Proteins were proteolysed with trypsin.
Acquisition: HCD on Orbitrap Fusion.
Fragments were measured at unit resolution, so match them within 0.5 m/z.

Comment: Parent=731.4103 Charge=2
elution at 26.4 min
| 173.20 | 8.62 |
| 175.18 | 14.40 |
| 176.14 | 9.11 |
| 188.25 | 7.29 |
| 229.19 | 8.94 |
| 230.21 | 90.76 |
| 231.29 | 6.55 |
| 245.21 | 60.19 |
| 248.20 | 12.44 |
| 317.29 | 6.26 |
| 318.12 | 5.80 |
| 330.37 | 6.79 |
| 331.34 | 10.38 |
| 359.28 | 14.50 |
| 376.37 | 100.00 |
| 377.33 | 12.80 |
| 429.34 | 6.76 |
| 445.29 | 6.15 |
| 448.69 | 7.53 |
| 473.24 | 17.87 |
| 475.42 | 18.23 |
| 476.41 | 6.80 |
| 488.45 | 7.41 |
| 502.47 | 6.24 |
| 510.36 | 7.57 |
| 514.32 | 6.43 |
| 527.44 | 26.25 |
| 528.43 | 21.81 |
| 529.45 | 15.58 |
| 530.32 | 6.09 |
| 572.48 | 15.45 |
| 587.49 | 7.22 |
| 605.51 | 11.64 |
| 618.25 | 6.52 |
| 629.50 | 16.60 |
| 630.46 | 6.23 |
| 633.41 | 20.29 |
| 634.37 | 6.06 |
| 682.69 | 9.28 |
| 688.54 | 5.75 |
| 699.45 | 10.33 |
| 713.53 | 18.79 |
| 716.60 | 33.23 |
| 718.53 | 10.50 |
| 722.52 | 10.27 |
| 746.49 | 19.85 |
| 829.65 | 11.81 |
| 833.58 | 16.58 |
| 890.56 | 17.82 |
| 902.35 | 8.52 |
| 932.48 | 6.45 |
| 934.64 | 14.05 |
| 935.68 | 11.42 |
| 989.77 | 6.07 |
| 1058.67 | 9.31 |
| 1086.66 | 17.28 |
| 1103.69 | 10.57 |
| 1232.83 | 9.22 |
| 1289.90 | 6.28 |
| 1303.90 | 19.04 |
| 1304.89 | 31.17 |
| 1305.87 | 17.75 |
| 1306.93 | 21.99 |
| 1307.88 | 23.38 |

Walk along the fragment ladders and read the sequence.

The precursor m/z of 731.4103 at charge 2+ translates to a neutral mass of 1460.806 Da.

Series: y; read from: C-terminus; start: water plus a proton (19.018):
y1 376.37: +357.35 = K(+229.16)
y2 475.42: +99.05 = V
y3 572.48: +97.06 = P
y4 629.50: +57.02 = G
y5 716.60: +87.10 = S
y6 829.65: +113.05 = L/I
y7 989.77: +160.12 = C(+57.02)
y8 1103.69: +113.92 = N
The whole peptide (MH+) lies 358.12 above the last y ion, matching E with the terminal +229.16

b ladder (N-terminus first), start = proton (1.007):
b1 359.28: +358.27 = E with the terminal +229.16
b2 473.24: +113.96 = N
b3 633.41: +160.17 = C(+57.02)
b4 746.49: +113.08 = L/I
b5 833.58: +87.09 = S
b6 890.56: +56.98 = G
b8 1086.66: +196.10 = maybe P + V; order not shown
MH+ - H2O - last b ion: 357.14 = K(+229.16)

For the matched peptide, [TMT6plex]-ENC[Carbamidomethyl]ISGPVK[TMT6plex], the calculated mass is 1460.806 Da. The steps do not tell L from I, so the letters chosen there are not shown by the ladders.

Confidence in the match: 99%
What each peak is:
a1 331.34
b1 359.28
y1 376.37
y1 iso1 377.33
a2 445.29
b2 473.24
y2 475.42
y2 iso1 476.41
y3 572.48
a3 605.51
y4 629.50
y4 iso1 630.46
b3 633.41
b3 iso1 634.37
y5-NH3 699.45
y5 716.60
prec-H2O(2+) 722.52
b4 746.49
y6 829.65
b5 833.58
b6 890.56
y7 989.77
a8 1058.67
b8 1086.66
y8 1103.69